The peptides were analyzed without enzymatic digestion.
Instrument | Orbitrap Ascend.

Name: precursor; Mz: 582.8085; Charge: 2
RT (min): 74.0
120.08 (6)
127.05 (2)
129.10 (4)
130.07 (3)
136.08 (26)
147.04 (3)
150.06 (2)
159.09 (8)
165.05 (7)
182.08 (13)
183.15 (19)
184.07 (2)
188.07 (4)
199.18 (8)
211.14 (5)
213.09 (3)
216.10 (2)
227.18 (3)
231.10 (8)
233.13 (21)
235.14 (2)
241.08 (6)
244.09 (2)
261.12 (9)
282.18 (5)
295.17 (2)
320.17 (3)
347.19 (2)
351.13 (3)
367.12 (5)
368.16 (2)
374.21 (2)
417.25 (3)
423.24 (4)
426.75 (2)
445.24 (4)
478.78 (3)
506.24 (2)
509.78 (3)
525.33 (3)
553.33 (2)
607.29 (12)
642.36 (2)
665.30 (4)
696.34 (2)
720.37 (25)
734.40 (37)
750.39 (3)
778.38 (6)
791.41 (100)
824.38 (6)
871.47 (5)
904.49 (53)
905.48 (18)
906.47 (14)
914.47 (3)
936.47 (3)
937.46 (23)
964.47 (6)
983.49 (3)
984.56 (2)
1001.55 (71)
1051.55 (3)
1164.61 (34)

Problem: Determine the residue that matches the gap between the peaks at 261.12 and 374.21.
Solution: Taking the difference yields 113.09, in agreement with leucine or isoleucine (L/I), residue mass 113.08.

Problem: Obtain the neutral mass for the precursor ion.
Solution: Multiplying (m/z − 1.00728) by 2 gives a neutral mass of 1163.602 Da.

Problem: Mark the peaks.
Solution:
* 150.06 = y1
* 506.24 = y4
* 607.29 = y5
* 720.37 = y6
* 791.41 = y7
* 904.49 = y8
* 1001.55 = y9
* 261.12 = b2
* 374.21 = b3
* 445.24 = b4
* 233.13 = a2
* 417.25 = a4
* 1164.61 = precursor
* 183.15 = internal PI-CO
* 211.14 = internal PI
* 282.18 = internal PIA
* 136.08 = imm Y

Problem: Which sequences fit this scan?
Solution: YPIALTRAEM
Match confidence: 99%
Lower-ranked matches: none in contention

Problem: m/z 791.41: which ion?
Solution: m/z 791.41 is assigned as y7, that is, the last 7 residues (ALTRAEM), charge 1+.